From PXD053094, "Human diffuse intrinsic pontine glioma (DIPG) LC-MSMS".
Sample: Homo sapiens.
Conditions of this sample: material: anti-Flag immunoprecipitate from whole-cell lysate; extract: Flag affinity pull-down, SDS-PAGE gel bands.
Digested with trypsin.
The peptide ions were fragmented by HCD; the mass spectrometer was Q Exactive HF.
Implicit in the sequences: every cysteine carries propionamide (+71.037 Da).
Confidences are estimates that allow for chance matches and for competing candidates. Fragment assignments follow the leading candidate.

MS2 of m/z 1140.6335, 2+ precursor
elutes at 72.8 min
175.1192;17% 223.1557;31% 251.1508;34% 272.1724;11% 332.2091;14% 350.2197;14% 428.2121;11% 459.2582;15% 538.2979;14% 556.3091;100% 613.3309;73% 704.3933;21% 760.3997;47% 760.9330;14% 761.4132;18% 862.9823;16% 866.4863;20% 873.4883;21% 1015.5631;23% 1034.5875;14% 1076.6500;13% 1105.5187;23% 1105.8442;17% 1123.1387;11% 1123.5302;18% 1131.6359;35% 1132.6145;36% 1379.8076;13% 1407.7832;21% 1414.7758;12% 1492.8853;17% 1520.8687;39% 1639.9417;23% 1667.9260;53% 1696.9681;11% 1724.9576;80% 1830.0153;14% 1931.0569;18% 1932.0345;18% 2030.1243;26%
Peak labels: 459.26 y5; 556.31 y6; 613.33 y7; 760.40 y8; 873.49 y9; 1414.78 y14; 1830.02 y18; 1931.06 y19; 2030.12 y20; 1015.56 y20²⁺; 251.15 b2; 350.22 b3; 866.49 b8; 1034.59 b10; 1131.64 b11; 1407.78 b13; 704.39 b13²⁺; 1520.87 b14; 760.93 b14²⁺; 1667.93 b15; 1724.96 b16; 862.98 b16²⁺; 538.30 y6-H2O; 1132.61 y11-NH3; 332.21 b3-H2O; 223.16 a2; 1639.94 a15; 1696.97 a16
Possible identities:
- HIVTGTTRPAPYIIFGPPGTGK (prob. 99%)
Modifications: none
Calculated monoisotopic mass: 2279.2426 Da
Precursor error: +4.3 ppm
Intensity explained: 82%
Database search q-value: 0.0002
From protein: Helicase MOV-10 (MOV10, Q9HCE1)
Protein's organism: Homo sapiens